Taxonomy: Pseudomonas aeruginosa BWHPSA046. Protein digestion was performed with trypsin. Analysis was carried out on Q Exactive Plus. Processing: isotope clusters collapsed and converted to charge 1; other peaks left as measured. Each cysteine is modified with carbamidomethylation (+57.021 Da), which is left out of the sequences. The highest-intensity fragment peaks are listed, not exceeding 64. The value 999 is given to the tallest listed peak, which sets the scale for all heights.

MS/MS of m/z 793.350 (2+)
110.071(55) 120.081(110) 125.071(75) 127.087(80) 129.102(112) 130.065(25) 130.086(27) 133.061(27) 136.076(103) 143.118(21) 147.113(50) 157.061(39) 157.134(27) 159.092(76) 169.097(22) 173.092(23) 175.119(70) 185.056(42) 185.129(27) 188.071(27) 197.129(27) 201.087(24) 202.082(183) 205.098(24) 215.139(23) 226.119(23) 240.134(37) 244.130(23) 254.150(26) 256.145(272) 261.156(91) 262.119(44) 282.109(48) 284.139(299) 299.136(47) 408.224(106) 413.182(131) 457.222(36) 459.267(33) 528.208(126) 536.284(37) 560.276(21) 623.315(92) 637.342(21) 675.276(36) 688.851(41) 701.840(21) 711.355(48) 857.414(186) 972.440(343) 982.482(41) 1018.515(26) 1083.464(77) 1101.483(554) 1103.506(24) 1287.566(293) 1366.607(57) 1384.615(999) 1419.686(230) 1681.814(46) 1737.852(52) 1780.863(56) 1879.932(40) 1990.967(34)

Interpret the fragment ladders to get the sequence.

The 2+ precursor ion, m/z 793.350, has neutral mass 1584.685 Da.

y series, read from the C-terminus, beginning at water plus a proton (19.018):
y1 147.113: +128.095 = K
y2 261.156: +114.043 = N
y3 408.224: +147.068 = F
y4 536.284: +128.060 = Q
y5 623.315: +87.031 = S
y7 857.414: +234.099 = a gap that may be A + Y, or F + S, or H + P (this step gives no order)
y8 972.440: +115.026 = D
y9 1101.483: +129.043 = E
y10 1287.566: +186.083 = W
y11 1384.615: +97.049 = P
Gap from the last y ion to MH+: 201.08 = a gap that may be N + S (this step gives no order)

b ladder, starting at 1.007 for a proton, read from the N-terminus:
b2 202.082: +201.075 = a gap that may be N + S (this step gives no order)
b3 299.136: +97.054 = P

Partial sequence: [201.075]PWED[234.099]SQFNK.

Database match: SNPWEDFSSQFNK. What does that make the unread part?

- SN: calculated 201.075, observed 201.075
- FS: calculated 234.100, observed 234.099
The whole peptide comes to 1584.684 Da, against 1584.685 measured.

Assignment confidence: confident, 99%
Identified fragments: 120.081 -> immonium F, 129.102 -> y1-H2O, 130.086 -> y1-NH3, 147.113 -> y1, 159.092 -> immonium W, 185.056 -> b2-NH3, 202.082 -> b2, 244.130 -> y2-NH3, 256.145 -> internal PW-CO, 261.156 -> y2, 262.119 -> internal FN, 282.109 -> b3-NH3, 284.139 -> internal PW, 299.136 -> b3, 408.224 -> y3, 413.182 -> internal PWE, 528.208 -> internal PWED, 536.284 -> y4, 623.315 -> y5, 675.276 -> internal PWEDF, 857.414 -> y7, 972.440 -> y8, 1083.464 -> y9-H2O, 1101.483 -> y9, 1287.566 -> y10, 1366.607 -> y11-H2O, 1384.615 -> y11